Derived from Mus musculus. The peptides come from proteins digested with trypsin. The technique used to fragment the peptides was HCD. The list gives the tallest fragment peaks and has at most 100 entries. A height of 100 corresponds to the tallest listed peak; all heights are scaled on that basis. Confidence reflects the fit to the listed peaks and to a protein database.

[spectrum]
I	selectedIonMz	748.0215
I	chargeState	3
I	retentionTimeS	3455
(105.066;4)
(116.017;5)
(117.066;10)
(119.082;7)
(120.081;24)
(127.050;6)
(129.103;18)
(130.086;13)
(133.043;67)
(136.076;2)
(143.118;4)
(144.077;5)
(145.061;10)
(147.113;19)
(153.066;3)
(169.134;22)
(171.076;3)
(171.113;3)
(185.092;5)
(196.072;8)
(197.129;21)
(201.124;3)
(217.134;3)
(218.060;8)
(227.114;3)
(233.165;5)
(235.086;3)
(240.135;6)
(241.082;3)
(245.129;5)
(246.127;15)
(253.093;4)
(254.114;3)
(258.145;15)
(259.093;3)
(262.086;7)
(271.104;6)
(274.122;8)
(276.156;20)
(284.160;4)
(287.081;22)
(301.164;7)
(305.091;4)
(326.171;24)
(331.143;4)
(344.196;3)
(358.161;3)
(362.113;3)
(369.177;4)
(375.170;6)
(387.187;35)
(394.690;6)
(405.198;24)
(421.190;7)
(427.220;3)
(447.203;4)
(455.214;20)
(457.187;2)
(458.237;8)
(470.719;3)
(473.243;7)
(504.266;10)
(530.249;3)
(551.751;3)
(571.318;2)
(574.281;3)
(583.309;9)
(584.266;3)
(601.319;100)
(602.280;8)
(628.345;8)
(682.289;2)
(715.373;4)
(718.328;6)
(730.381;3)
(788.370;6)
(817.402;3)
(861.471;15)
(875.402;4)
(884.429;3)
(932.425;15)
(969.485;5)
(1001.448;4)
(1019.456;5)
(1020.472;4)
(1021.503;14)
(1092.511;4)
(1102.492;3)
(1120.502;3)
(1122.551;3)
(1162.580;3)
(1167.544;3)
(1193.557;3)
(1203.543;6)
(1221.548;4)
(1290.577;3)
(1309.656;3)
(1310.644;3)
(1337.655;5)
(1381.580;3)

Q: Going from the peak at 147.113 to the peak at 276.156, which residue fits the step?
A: gap=129.043; residue=glutamate (E); residue mass=129.043

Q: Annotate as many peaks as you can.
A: 147.113 (y1), 276.156 (y2), 405.198 (y3), 504.266 (y4), 601.319 (y5), 301.164 (y5++), 861.471 (y7), 1021.503 (y8), 1122.551 (y9), 884.429 (y15++), 969.485 (y17++), 145.061 (b2), 305.091 (b3), 362.113 (b4), 718.328 (b7), 817.402 (b8), 932.425 (b9), 1019.456 (b10), 1120.502 (b11), 1221.548 (b12), 1381.580 (b13), 129.103 (y1-H2O), 130.086 (y1-NH3), 258.145 (y2-H2O), 387.187 (y3-H2O), 583.309 (y5-H2O), 730.381 (y6-H2O), 127.050 (b2-H2O), 287.081 (b3-H2O), 457.187 (b5-H2O), 1001.448 (b10-H2O), 1102.492 (b11-H2O), 551.751 (b11-H2O++), 1203.543 (b12-H2O), 602.280 (b12-H2O++), 682.289 (b13-H2O++), 117.066 (a2), 1092.511 (a11), 1193.557 (a12), 143.118 (int(GL-CO)), 169.134 (int(PV-CO)), 171.113 (int(GL)), 197.129 (int(PV)), 201.124 (int(LS)), 217.134 (int(FP-CO)), 218.060 (int(C[Carbamidomethyl]G)), 241.082 (int(EE-H2O)), 245.129 (int(FP)), 246.127 (int(C[Carbamidomethyl]L-CO)), 259.093 (int(EE)), 262.086 (int(TC[Carbamidomethyl])), 274.122 (int(C[Carbamidomethyl]L)), 326.171 (int(PVE)), 331.143 (int(C[Carbamidomethyl]GL)), 344.196 (int(FPV)), 358.161 (int(VEE)), 375.170 (int(TC[Carbamidomethyl]L)), 421.190 (int(C[Carbamidomethyl]LF)), 455.214 (int(PVEE)), 458.237 (int(SRVD)), 120.081 (immonium F), 133.043 (immonium C(cam))

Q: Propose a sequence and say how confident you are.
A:
1) GSC[Carbamidomethyl]GLSRVDSTTC[Carbamidomethyl]LFPVEEK, confident

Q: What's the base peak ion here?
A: Identity of m/z 601.319: y5 - the last 5 residues (PVEEK), charge 1+.

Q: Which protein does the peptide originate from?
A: Glutamine--fructose-6-phosphate aminotransferase [isomerizing] 1 (Gfpt1, P47856), residues 250 to 269.

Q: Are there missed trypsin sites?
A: No cut occurred after R7, so the count is 1.

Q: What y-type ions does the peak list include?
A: y1, y2, y3, y4, y5, y7, y8, y9, y15 and y17.